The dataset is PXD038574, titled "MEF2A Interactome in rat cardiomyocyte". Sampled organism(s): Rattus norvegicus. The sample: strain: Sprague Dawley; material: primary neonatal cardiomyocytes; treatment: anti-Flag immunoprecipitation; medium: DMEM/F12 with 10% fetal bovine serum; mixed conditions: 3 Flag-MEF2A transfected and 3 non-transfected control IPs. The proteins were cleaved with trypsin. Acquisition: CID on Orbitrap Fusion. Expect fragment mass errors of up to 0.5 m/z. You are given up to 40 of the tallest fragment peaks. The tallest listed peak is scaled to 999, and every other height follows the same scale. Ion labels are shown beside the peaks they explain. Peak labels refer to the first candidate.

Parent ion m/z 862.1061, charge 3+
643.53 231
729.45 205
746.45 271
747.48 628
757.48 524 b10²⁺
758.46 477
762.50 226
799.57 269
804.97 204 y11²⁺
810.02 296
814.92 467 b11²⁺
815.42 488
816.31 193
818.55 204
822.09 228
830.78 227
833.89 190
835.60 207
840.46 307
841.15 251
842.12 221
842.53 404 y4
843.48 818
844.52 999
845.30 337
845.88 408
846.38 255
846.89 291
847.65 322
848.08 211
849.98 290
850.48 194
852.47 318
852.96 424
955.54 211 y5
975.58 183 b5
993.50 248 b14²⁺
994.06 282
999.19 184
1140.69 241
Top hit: (+304.21)-IEWLESHQDADIEDFK(+304.21) isolated at M+1, probability 0.40; or something unlisted, probability 0.60
Precursor neutral mass: 2583.296 Da (M+1 peak)